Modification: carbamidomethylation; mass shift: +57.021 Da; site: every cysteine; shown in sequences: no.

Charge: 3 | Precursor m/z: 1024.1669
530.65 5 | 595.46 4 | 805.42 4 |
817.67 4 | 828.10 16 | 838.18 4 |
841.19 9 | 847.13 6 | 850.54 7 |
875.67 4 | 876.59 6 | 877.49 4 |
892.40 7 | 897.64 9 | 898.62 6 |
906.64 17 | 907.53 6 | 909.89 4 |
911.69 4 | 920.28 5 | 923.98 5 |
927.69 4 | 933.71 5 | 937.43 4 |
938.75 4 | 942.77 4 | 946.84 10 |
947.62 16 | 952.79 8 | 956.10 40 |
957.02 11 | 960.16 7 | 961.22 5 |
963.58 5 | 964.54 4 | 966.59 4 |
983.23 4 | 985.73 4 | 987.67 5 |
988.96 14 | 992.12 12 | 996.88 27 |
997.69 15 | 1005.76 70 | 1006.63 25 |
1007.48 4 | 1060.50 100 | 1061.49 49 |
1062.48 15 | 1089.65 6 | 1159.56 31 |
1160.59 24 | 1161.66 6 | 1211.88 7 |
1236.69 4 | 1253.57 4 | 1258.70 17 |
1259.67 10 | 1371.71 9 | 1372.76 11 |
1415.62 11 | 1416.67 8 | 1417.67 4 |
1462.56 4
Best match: VN(deam)EKYELCDTYPSVLVVPASVSDEDLK, 75%; or VNEKYELCDTYPSVLVVPASVSDEDLK as its M+1 isotope, 5%
Neutral mass: 3069.479 Da
Assignments for the first candidate: 1060.50 (y10), 1005.76 (b17 2+), 1061.49 (y10 M+1), 956.10 (b16 2+), 1159.56 (y11), 996.88 (b17-H2O 2+), 1160.59 (y11 M+1), 1258.70 (y12), 947.62 (b16-H2O 2+), 828.10 (y16 2+), 1259.67 (y12 M+1), 1371.71 (y13), 952.79 (y25 3+), 850.54 (b14 2+), 892.40 (y8), 960.16 (y18 2+), 963.58 (y9), 805.42 (y7), 964.54 (y9 M+1), 1253.57 (b10)

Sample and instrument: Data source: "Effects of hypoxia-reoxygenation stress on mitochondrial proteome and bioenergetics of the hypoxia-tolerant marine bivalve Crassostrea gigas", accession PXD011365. Taxon: Magallana gigas. The sample: material: gill mitochondria; extract: phosphoprotein-enriched mitochondrial proteins. The digesting enzyme was trypsin. Fragment tolerance: 0.5 m/z.